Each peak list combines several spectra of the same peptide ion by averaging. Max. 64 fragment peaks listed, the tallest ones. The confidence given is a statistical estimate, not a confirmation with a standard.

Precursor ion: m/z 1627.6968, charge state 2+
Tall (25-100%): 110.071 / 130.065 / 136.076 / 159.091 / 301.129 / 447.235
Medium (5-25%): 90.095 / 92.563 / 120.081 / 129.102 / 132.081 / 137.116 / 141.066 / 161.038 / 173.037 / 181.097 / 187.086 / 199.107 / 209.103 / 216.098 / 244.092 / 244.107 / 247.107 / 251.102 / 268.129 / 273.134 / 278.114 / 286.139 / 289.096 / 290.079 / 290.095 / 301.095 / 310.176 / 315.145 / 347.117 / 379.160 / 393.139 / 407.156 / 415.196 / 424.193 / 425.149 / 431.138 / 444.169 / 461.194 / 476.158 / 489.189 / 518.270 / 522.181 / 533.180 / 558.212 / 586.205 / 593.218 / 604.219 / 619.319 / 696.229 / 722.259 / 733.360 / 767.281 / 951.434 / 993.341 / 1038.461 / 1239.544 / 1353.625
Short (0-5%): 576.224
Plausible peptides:
#1 AGWCADYN[+0.9840]EPTSFLNTMLSNSSMNTAHYK (weak, 40%)
#2 AGWCADYNEPTSFLN[+0.9840]TMLSNSSMNTAHYK (very weak, 25%)
#3 AGWCADYNEPTSFLNTMLSN[+0.9840]SSMNTAHYK (very weak, 20%)
From protein: Periplasmic oligopeptide-binding protein OppA (oppA, P23843) | Location: 440-468
Peak assignments under the best match:
immonium H: 110.071
immonium F: 120.081
y1-H2O: 129.102
immonium Y: 136.076
immonium W: 159.091
int(PT-H2O): 181.097
int(PT): 199.107
int(AH): 209.103
int(NT): 216.098
int(GW): 244.107
int(PTS-H2O): 268.129
int(HY-CO): 273.134
int(PTS): 286.139
int(CAD): 290.079
int(WC): 290.095
int(HY): 301.129
y2: 310.176
b3: 315.145
int(GWC): 347.117
int(NTAH): 424.193
y3: 447.235
a5: 461.194
int(WCAD): 476.158
b5: 489.189
y4: 518.270
a6: 576.224
b6-H2O: 586.205
b6: 604.219
y5: 619.319
y6: 733.360
b7: 767.281
y8: 951.434
b9-H2O: 993.341
y9: 1038.461
y11: 1239.544

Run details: This sample is of Escherichia coli origin. Ion dissociation was performed by HCD.